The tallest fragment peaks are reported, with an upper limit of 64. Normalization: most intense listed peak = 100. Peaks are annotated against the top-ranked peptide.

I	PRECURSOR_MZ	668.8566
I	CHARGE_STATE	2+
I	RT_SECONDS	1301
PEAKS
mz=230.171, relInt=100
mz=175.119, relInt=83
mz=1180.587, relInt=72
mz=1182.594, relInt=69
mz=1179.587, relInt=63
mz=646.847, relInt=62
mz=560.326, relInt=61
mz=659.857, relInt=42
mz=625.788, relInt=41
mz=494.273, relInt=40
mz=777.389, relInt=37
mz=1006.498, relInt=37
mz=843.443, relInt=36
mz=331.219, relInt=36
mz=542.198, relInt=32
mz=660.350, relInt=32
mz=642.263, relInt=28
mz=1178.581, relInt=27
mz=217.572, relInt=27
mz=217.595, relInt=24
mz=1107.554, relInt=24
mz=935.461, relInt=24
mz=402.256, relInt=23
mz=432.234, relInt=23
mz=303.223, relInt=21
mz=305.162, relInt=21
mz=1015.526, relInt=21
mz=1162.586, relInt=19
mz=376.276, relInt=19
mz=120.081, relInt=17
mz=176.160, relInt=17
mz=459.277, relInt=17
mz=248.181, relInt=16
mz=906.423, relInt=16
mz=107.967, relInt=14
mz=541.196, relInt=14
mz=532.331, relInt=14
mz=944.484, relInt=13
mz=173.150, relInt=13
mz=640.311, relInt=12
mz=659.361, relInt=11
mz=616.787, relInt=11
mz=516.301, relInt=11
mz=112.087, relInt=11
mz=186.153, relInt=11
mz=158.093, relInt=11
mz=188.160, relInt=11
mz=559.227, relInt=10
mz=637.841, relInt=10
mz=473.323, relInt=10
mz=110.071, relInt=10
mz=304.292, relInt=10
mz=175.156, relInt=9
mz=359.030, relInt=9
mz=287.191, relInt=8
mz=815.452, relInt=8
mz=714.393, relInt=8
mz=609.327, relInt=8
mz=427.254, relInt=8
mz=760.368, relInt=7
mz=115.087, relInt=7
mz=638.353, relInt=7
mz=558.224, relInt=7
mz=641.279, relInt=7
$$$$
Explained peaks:
175.119  y1 +R
494.273  y4 +TAF
777.389  y7 +PGE
935.461  y9 +GT
1006.498  y10 +A
331.219  b1 +[TMT6plex]-T
402.256  b2 +A
459.277  b3 +G
560.326  b4 +T
714.393  b6 +PG
843.443  b7 +E
944.484  b8 +T
1015.526  b9 +A
1162.586  b10 +F
158.093  y1-NH3
305.162  y2-NH3
760.368  y7-NH3
303.223  a1
532.331  a4
815.452  a7
659.857  precursor-H2O²⁺
660.350  precursor-NH3²⁺
112.087  imm(R-NH3)
120.081  imm(F)
230.171  whole tag
Sequence: [TMT6plex]-TAGTPGETAFR, near certain
Elemental formula: C55[13C]4H94N15[15N]O19
Precursor mass error: +0.1 ppm
Matched intensity: 48%
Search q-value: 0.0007
Taxon: Rattus norvegicus
Precursor neutral mass: 1335.699 Da
Termini: one end was not made by the enzyme

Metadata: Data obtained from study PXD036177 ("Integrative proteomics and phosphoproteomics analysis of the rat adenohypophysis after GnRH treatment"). The sample under study is from Rattus norvegicus. The sample: material: adenohypophysis; multiplexed conditions: negative control and GnRH (gonadorelin) treated. The digesting enzyme was trypsin. Spectra were recorded on Q Exactive HF using HCD fragmentation.